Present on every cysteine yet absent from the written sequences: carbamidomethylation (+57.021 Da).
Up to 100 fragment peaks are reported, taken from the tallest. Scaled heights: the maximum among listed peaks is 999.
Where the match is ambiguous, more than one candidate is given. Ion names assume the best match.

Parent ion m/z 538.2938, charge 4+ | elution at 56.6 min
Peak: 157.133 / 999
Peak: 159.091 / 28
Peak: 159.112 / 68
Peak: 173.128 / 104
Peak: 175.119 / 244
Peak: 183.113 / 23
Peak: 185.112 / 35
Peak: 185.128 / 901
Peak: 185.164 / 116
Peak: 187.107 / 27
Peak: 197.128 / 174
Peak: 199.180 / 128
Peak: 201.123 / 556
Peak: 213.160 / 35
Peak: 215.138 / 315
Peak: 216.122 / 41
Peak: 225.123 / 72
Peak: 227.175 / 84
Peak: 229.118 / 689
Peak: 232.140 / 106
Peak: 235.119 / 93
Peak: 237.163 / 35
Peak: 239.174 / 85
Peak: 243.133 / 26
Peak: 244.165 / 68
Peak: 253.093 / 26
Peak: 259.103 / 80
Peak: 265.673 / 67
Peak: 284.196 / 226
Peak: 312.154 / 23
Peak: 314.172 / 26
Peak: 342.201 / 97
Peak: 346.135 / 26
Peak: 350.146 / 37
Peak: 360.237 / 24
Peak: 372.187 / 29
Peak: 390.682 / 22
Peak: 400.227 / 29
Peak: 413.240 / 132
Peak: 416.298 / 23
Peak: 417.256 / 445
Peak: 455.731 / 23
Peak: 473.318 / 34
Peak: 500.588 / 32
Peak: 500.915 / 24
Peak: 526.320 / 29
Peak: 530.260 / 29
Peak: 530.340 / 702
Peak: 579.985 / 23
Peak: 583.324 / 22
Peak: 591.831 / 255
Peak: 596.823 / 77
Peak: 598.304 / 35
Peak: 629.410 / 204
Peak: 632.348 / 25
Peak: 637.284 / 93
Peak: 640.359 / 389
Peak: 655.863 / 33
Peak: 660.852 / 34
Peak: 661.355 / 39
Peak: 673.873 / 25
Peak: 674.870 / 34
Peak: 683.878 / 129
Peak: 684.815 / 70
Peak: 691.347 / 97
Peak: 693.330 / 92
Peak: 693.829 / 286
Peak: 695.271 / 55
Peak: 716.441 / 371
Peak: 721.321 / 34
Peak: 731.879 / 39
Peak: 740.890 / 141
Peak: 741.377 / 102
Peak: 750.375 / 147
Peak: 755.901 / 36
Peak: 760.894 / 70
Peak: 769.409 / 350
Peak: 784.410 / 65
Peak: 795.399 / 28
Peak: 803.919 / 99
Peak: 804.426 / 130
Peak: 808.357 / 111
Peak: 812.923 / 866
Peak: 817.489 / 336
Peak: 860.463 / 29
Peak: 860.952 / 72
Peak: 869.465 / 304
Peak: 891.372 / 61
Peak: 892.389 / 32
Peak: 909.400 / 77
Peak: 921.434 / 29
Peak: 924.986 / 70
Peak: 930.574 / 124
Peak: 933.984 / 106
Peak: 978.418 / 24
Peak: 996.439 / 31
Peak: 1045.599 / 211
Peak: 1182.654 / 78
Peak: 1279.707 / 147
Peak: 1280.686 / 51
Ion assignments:
mz,ion
157.133,a(2)
159.112,internal SV-CO
173.128,internal LS-CO
175.119,y(1)
183.113,internal LS-H2O
185.128,b(2)
185.164,internal LV-CO
187.107,internal SV
197.128,internal IT-H2O
201.123,internal LS
213.160,internal LV
215.138,internal IT
225.123,internal EL-H2O
229.118,internal VE
235.119,internal PH
243.133,internal EL
253.093,internal HD
259.103,internal SGN
265.673,y(3)++
284.196,b(3)
342.201,internal LVE
346.135,internal SGNS
350.146,internal PHD
372.187,internal LSGN
400.227,y(2)-NH3
413.240,b(4)
417.256,y(2)
526.320,b(5)
530.340,y(3)
579.985,y(15)+++
583.324,y(9)-NH3++
591.831,y(9)++
629.410,y(4)
640.359,y(10)++
674.870,y(11)-H2O++
683.878,y(11)++
716.441,y(5)
740.890,y(12)++
760.894,y(13)-NH3++
769.409,y(13)++
784.410,b(8)
803.919,y(14)-H2O++
804.426,y(14)-H2O++ 13C
812.923,y(14)++
817.489,y(6)
860.463,y(15)-H2O++
860.952,y(15)-NH3++
869.465,y(15)++
924.986,y(16)-H2O++
930.574,y(7)
933.984,y(16)++
1045.599,y(8)
1182.654,y(9)
1279.707,y(10)
Interpretation: ALVELSGNSPHDITSVLK[GG]R (0.99)
Modified residues: a diglycine remnant of ubiquitin on K18; Formula: C92H156N28O31; Calculated monoisotopic mass: 2149.1491 Da; Mass error: -1.4 ppm; Bond coverage: 17 of 18; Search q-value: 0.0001; From protein: GEM-interacting protein (Gmip, Q6PGG2)

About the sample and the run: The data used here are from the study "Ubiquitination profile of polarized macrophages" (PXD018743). Origin (species): Mus musculus. Sample details: material: macrophages; treatment: vehicle (PBS); extract: K-ε-GG ubiquitin remnant peptide enrichment. The proteins underwent trypsin digestion. Spectra were acquired by HCD fragmentation; the instrument was Q Exactive.